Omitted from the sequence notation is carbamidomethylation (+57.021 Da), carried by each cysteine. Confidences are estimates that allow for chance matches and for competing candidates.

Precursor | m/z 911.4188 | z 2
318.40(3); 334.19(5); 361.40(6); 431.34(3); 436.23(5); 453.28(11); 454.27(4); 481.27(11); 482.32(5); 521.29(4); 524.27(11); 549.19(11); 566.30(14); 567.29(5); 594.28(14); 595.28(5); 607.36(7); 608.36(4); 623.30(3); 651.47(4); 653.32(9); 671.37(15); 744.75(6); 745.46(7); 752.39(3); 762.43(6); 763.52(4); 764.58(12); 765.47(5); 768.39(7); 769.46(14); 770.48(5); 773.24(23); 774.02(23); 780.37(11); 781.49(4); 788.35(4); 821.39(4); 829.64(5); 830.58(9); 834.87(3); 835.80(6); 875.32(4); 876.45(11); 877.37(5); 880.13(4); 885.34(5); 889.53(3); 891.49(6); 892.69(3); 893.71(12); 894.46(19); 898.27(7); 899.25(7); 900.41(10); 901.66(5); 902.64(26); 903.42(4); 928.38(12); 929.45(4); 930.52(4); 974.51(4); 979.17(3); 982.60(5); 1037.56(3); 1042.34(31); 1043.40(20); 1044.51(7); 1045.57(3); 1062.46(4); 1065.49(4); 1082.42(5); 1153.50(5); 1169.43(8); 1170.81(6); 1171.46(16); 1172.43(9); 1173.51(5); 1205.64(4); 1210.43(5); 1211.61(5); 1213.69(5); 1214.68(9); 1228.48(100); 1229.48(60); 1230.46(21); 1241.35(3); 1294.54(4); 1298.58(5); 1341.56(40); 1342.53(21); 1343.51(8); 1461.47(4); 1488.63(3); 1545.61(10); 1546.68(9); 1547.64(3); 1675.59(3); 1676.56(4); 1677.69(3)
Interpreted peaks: 334.19 [b3+]; 453.28 [a4+]; 481.27 [b4+]; 524.27 [y4+]; 566.30 [a5+]; 594.28 [b5+]; 595.28 [b5+ 13C]; 623.30 [a6+]; 653.32 [y5+]; 671.37 [y11++]; 752.39 [a7+]; 762.43 [b7-H2O+]; 763.52 [b7-H2O+ 13C]; 768.39 [y6+]; 773.24 [y13++]; 780.37 [b7+]; 781.49 [b7+ 13C]; 876.45 [b8-H2O+]; 894.46 [b8+]; 902.64 [precursor-H2O++]; 928.38 [y7+]; 929.45 [y7+ 13C]; 1042.34 [y8+]; 1043.40 [y8+ 13C]; 1153.50 [y9-H2O+]; 1169.43 [b10+]; 1171.46 [y9+]; 1172.43 [y9+ 13C]; 1210.43 [y10-H2O+]; 1211.61 [y10-H2O+ 13C]; 1228.48 [y10+]; 1229.48 [y10+ 13C]; 1298.58 [b11+]; 1341.56 [y11+]; 1342.53 [y11+ 13C]; 1488.63 [y12+]; 1545.61 [y13+]; 1546.68 [y13+ 13C]
Candidate sequences:
* YLGFLGENCDEYTLK, 0.99
Formula: C82H120N18O27S
Calculated monoisotopic mass: 1820.8291 Da
Precursor mass error: -3.3 ppm
Cleavages seen: 10 of 14
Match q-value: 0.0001
Neutral mass: 1820.823 Da
Order not shown by the fragments: Y1-L2, Y12-K15

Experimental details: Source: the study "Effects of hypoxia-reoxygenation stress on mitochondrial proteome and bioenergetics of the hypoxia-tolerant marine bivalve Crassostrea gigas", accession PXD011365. In terms of species, the sample is from Magallana gigas. Sample details: material: gill mitochondria; extract: phosphoprotein-enriched mitochondrial proteins. The protease used was trypsin. Fragment ions were generated by CID. Fragment m/z values are accurate only to about 0.5.